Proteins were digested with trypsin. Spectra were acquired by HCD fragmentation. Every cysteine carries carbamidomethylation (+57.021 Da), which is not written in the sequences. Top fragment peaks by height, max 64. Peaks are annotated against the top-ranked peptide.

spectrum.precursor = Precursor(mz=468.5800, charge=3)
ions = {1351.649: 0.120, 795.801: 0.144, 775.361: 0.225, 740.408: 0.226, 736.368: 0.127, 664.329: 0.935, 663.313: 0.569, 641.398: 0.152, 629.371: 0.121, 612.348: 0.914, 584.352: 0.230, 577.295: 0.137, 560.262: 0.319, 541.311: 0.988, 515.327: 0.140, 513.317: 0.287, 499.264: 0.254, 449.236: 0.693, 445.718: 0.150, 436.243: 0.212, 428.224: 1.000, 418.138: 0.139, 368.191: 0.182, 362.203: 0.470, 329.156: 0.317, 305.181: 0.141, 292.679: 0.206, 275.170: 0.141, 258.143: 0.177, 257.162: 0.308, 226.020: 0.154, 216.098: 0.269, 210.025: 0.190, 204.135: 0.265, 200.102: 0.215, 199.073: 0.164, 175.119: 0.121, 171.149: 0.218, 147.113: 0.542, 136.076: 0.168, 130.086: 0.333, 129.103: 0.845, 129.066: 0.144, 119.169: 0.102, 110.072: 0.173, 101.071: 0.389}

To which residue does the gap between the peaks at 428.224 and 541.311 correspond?
Observed difference: 113.087. Matching residue: leucine or isoleucine (L/I). Residue mass: 113.084.

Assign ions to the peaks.
mz,ion
147.113,y1 +K
204.135,y2 +G
305.181,y3 +T
362.203,y4 +G
449.236,y5 +S
577.295,y6 +Q
664.329,y7 +S
329.156,b3 +GRD
428.224,b4 +V
541.311,b5 +I
612.348,b6 +A
740.408,b7 +Q
129.103,y1-H2O
130.086,y1-NH3
560.262,y6-NH3
775.361,y8-NH3
513.317,a5
584.352,a6
200.102,internal AQ
216.098,internal QS
101.071,imm Q

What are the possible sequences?
GRDVIAQSQSGTGK, probability 0.99

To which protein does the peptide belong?
Eukaryotic initiation factor 4A-III (EIF4A3, P38919), residues 75 to 88.

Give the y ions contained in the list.
y1, y2, y3, y4, y5, y6 and y7.